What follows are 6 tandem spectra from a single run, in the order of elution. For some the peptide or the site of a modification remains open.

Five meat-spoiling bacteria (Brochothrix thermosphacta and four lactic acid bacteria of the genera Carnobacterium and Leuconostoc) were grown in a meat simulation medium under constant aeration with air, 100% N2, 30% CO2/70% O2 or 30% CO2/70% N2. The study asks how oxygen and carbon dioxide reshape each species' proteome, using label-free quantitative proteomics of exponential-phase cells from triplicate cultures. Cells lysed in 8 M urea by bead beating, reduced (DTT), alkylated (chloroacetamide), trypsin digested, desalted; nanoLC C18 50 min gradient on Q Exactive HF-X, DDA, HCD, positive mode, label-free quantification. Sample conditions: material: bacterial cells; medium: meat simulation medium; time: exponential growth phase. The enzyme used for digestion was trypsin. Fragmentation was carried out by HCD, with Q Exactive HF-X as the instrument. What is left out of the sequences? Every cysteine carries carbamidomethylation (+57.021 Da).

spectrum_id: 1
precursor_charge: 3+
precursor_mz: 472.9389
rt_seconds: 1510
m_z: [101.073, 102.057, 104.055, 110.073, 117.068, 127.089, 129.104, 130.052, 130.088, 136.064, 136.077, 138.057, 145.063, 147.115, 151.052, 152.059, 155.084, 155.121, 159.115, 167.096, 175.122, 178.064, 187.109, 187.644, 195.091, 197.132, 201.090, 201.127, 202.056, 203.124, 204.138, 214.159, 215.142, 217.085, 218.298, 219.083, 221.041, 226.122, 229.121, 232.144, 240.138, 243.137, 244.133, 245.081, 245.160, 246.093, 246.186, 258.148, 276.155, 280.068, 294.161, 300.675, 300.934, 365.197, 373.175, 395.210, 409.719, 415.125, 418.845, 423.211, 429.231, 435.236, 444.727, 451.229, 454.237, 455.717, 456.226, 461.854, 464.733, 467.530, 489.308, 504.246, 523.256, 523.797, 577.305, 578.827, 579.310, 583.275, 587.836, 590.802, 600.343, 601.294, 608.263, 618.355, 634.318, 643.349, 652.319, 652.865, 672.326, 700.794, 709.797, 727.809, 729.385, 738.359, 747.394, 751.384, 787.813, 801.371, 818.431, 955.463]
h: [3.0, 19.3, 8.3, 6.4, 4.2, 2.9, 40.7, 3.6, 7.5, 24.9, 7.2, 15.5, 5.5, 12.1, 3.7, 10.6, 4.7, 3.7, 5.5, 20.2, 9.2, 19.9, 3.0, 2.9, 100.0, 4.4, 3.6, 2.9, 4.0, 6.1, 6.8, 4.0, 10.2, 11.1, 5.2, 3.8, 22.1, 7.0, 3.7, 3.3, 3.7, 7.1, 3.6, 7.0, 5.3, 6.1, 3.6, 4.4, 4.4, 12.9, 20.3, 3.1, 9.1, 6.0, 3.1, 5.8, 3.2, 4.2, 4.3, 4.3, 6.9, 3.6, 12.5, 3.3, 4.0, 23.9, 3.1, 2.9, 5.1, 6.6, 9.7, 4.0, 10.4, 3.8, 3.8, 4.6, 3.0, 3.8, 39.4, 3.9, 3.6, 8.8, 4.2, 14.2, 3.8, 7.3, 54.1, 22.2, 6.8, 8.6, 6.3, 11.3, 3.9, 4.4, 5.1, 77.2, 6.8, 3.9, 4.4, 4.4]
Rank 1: not identified

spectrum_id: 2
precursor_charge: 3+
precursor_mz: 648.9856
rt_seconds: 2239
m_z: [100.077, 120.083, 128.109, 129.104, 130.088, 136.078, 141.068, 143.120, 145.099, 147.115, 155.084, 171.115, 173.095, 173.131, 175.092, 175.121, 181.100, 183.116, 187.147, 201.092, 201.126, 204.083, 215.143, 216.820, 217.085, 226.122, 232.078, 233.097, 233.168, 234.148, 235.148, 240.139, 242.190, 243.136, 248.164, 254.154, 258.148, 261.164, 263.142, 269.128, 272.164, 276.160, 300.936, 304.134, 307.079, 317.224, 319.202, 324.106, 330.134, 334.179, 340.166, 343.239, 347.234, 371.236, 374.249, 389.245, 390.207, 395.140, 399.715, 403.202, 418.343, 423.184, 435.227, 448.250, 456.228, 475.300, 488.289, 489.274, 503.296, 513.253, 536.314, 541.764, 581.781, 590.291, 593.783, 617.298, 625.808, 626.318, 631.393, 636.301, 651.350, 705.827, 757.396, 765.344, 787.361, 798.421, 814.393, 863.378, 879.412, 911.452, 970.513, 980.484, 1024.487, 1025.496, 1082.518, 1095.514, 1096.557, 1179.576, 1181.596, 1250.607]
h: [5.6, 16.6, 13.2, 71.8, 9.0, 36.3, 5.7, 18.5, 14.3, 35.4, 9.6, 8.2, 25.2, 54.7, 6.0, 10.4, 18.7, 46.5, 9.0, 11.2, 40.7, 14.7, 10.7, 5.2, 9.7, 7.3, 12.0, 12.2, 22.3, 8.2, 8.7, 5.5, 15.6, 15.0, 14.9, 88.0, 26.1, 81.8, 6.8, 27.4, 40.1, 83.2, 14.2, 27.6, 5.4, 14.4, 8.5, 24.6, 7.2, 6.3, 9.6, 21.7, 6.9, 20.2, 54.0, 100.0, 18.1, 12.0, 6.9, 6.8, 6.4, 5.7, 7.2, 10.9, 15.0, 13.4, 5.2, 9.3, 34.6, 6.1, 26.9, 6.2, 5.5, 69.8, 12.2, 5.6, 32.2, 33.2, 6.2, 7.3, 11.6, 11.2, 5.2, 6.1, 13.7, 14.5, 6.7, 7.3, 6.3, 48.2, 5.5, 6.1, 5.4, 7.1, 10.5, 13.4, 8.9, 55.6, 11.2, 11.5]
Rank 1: no confident match

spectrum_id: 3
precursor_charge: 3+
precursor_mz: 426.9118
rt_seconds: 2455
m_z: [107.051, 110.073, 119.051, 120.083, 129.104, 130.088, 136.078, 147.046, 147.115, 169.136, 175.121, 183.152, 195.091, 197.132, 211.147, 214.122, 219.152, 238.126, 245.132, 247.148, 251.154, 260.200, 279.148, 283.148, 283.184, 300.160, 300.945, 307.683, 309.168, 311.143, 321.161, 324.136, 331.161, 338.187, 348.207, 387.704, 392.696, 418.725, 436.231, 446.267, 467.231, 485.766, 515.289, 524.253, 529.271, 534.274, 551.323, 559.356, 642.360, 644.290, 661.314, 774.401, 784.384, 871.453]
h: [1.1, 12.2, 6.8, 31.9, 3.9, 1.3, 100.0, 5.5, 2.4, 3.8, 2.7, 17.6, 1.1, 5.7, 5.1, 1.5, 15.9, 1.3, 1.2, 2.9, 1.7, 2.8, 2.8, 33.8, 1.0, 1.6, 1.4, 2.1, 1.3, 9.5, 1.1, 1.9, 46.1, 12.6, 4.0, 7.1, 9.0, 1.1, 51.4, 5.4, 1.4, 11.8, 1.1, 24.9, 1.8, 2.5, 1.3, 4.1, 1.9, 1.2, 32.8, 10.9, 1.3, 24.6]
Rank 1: not identified

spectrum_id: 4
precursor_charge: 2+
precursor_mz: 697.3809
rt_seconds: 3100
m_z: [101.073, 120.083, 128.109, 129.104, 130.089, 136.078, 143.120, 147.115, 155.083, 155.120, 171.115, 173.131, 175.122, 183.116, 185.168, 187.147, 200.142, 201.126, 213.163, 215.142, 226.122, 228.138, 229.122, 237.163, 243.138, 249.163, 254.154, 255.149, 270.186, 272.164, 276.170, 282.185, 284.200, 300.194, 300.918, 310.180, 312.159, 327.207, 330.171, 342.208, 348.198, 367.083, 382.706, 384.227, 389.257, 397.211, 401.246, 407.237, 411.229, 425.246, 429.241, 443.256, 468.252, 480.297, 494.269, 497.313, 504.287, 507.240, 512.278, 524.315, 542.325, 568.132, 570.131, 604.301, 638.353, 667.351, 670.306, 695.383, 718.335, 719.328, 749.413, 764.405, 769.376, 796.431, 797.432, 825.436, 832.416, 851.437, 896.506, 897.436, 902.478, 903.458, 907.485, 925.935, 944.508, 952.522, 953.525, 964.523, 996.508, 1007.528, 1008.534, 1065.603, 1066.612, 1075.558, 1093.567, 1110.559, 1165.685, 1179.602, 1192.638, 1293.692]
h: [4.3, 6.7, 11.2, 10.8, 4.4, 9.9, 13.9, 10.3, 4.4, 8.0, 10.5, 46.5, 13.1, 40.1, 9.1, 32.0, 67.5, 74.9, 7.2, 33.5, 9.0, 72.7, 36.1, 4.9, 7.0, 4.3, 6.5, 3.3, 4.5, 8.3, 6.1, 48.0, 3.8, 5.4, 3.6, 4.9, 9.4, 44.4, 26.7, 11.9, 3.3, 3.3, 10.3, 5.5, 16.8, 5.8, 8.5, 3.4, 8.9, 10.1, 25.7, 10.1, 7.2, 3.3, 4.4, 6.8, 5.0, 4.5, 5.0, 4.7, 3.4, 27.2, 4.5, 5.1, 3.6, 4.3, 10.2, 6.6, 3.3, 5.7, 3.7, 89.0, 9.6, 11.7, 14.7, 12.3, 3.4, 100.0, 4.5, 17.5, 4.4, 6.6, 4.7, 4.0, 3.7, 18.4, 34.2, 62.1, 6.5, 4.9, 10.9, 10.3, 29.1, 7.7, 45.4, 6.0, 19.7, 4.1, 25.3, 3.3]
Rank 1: GLLNVQVYSMNR
Est. probability: 0.85
Backbone bonds with an ion: 8 of 11 | Protein's organism: Brochothrix thermosphacta | Residues the ladder does not order: G1-L2, S9-N11
Peak annotations: 101.07 -> immonium Q | 136.08 -> immonium Y | 143.12 -> a2 | 171.12 -> b2 | 175.12 -> y1 | 284.20 -> b3 | 497.31 -> b5 | 507.24 -> y4 | 670.31 -> y5 | 769.38 -> y6 | 897.44 -> y7 | 996.51 -> y8 | 1110.56 -> y9
Another precursor seems to contribute: NIVLGVTGGIASYK, 2+, precursor 696.41. Ions: 147.12 -> y1 | 228.14 -> b2 | 310.18 -> y2 | 327.21 -> b3 | 397.21 -> y3 | 468.25 -> y4 | 695.38 -> y7 | 796.43 -> y8 | 952.52 -> y10 | 1065.60 -> y11

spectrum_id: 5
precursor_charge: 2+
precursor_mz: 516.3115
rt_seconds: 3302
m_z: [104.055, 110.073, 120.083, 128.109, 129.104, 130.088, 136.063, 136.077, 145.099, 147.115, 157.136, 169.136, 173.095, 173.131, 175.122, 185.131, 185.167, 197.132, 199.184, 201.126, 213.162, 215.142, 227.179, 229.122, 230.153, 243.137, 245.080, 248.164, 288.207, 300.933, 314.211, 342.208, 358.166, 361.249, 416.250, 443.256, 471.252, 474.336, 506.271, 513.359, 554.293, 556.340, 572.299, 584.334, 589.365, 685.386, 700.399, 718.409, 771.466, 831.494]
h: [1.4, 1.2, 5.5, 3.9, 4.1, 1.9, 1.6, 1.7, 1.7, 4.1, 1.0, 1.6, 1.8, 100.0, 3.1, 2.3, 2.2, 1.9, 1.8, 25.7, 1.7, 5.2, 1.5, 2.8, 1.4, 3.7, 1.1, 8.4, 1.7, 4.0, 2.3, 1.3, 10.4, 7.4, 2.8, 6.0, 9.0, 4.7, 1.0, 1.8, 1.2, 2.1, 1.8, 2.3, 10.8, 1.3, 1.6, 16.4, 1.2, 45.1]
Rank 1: SILEDIITK
Est. probability: 0.99
Backbone bonds with an ion: 7 of 8 | Residues the ladder does not order: S1-I2
Peak annotations: 129.10 -> y1-H2O | 130.09 -> y1-NH3 | 147.12 -> y1 | 173.13 -> a2 | 197.13 -> internal-IT-H2O | 199.18 -> internal-IL-CO | 201.13 -> b2 | 215.14 -> internal-IT | 227.18 -> internal-IL | 229.12 -> internal-DI | 230.15 -> y2-H2O | 243.14 -> internal-LE | 245.08 -> internal-ED | 248.16 -> y2 | 314.21 -> b3 | 342.21 -> internal-DII | 358.17 -> internal-LED | 361.25 -> y3 | 416.25 -> y7++ | 443.26 -> b4 | 471.25 -> internal-ILED | 474.34 -> y4 | 589.37 -> y5 | 700.40 -> y6-H2O | 718.41 -> y6 | 831.49 -> y7

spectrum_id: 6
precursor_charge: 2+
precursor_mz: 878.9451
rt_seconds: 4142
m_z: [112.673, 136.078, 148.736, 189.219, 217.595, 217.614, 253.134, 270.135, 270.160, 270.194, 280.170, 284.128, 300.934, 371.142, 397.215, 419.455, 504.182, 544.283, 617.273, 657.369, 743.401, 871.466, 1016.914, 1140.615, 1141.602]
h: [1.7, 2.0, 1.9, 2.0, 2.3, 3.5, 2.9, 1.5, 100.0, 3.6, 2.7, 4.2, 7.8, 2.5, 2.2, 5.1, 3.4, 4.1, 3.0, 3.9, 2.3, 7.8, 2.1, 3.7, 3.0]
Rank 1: not identified